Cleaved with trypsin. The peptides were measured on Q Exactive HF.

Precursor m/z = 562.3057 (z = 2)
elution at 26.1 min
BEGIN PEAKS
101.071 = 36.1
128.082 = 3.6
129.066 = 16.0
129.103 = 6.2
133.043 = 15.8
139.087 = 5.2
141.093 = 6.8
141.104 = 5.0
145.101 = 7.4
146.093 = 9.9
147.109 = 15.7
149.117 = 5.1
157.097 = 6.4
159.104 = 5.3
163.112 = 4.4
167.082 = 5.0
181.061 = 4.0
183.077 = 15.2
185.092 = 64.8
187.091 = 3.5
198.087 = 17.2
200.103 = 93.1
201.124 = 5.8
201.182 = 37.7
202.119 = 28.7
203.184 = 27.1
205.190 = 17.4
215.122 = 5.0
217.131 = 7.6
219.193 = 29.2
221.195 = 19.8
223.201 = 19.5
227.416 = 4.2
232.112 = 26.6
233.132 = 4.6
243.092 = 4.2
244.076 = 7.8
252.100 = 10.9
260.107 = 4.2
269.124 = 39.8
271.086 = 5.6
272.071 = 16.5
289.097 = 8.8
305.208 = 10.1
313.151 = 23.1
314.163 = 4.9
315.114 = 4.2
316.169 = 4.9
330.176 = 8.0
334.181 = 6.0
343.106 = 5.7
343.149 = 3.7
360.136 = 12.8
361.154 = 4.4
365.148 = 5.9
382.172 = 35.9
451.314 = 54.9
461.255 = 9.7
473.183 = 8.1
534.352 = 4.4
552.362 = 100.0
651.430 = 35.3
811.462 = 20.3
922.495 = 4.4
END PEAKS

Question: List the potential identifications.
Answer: (ac)-AAQC(cam)VTK(itraq8) (very strong)

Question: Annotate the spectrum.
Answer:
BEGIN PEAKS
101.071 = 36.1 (immonium Q)
128.082 = 3.6 (none)
129.066 = 16.0 (none)
129.103 = 6.2 (none)
133.043 = 15.8 (immonium C(cam))
139.087 = 5.2 (none)
141.093 = 6.8 (none)
141.104 = 5.0 (none)
145.101 = 7.4 (none)
146.093 = 9.9 (none)
147.109 = 15.7 (none)
149.117 = 5.1 (none)
157.097 = 6.4 (a2)
159.104 = 5.3 (none)
163.112 = 4.4 (none)
167.082 = 5.0 (b2-H2O)
181.061 = 4.0 (none)
183.077 = 15.2 (none)
185.092 = 64.8 (b2)
187.091 = 3.5 (none)
198.087 = 17.2 (none)
200.103 = 93.1 (none)
201.124 = 5.8 (none)
201.182 = 37.7 (none)
202.119 = 28.7 (none)
203.184 = 27.1 (none)
205.190 = 17.4 (none)
215.122 = 5.0 (none)
217.131 = 7.6 (none)
219.193 = 29.2 (none)
221.195 = 19.8 (none)
223.201 = 19.5 (none)
227.416 = 4.2 (none)
232.112 = 26.6 (none)
233.132 = 4.6 (none)
243.092 = 4.2 (none)
244.076 = 7.8 (none)
252.100 = 10.9 (none)
260.107 = 4.2 (none)
269.124 = 39.8 (none)
271.086 = 5.6 (none)
272.071 = 16.5 (none)
289.097 = 8.8 (none)
305.208 = 10.1 (none)
313.151 = 23.1 (b3)
314.163 = 4.9 (none)
315.114 = 4.2 (none)
316.169 = 4.9 (none)
330.176 = 8.0 (none)
334.181 = 6.0 (none)
343.106 = 5.7 (none)
343.149 = 3.7 (none)
360.136 = 12.8 (none)
361.154 = 4.4 (C(cam)VT internal)
365.148 = 5.9 (none)
382.172 = 35.9 (none)
451.314 = 54.9 (y1)
461.255 = 9.7 (y5-H2O++)
473.183 = 8.1 (b4)
534.352 = 4.4 (y2-H2O)
552.362 = 100.0 (y2)
651.430 = 35.3 (y3)
811.462 = 20.3 (y4)
922.495 = 4.4 (y5-NH3)
END PEAKS

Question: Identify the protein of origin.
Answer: Copine-3 (CPNE3, A0A452DSF5), residues 2 to 8 (not unique: other genes encoding it, 2).

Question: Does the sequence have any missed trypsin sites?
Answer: The peptide contains none.